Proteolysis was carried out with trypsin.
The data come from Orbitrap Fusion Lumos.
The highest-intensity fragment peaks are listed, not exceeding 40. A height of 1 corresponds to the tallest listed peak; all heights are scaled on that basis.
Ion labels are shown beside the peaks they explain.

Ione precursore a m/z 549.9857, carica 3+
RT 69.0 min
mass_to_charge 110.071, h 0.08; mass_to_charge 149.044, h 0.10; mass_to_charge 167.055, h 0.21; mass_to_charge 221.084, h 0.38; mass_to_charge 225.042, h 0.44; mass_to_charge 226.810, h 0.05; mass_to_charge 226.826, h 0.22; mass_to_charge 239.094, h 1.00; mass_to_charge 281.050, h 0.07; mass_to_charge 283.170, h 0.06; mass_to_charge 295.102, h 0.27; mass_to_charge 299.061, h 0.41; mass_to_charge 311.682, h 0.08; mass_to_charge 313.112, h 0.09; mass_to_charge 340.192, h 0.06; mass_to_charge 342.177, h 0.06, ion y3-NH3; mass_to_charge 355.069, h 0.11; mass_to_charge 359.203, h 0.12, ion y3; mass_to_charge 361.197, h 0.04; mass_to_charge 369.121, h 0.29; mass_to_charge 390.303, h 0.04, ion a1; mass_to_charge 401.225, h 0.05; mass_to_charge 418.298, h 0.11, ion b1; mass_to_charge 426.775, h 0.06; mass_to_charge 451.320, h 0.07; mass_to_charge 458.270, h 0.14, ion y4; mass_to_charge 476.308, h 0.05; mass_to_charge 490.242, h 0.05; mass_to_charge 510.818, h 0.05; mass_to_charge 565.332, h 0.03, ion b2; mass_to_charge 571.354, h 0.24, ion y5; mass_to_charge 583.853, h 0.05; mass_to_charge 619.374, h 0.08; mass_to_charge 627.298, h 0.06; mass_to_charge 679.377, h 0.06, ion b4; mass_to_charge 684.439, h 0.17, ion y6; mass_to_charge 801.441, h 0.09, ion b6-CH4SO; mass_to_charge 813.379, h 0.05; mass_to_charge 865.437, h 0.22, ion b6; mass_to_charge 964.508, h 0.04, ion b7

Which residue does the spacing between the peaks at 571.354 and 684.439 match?
The difference is 113.085, which corresponds to leucine or isoleucine (L/I), residue mass 113.084.

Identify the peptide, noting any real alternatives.
[+304.2071]-IM[+15.9949]GGADVILVPSR (prob. 99%)

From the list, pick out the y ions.
y3, y4, y5 and y6.

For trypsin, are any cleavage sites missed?
No, none.

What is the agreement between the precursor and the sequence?
The error is +0.2 ppm relative to the theoretical m/z of 549.9856.

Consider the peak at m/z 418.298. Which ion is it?
You are looking at b1 at m/z 418.298, which corresponds to the first residue (I), charge 1+.